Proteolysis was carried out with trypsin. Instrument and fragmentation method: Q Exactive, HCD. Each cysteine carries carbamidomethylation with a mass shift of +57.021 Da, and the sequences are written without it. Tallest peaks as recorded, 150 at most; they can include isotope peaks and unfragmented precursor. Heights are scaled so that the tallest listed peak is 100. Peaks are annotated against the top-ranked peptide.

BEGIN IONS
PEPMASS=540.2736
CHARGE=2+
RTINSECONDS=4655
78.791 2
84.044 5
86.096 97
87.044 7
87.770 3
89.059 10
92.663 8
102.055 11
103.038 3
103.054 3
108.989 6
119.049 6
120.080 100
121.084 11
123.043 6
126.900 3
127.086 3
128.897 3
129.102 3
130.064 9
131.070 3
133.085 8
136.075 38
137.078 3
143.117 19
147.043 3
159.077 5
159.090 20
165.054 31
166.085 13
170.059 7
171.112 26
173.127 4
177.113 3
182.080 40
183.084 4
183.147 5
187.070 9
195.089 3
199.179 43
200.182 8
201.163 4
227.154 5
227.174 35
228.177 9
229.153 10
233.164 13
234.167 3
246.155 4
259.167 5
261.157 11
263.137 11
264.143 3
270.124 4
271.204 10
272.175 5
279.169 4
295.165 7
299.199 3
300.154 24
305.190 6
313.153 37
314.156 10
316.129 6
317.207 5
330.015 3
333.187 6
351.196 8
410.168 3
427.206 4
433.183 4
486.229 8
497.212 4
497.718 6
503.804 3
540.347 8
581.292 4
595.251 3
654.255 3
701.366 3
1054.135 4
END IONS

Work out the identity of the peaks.
182.080,y_1 +Y
295.165,y_2 +I
171.112,b_2 +GL
300.154,b_3 +E
486.229,b_4 +W
143.117,a_2
84.044,imm(E-H2O)
86.096,imm(L/I)
102.055,imm(E)
136.075,imm(Y)
159.090,imm(W)
137.078,imm(Y) 13C
183.084,y_1 13C

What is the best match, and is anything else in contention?
* GLEWIGEIY 0.95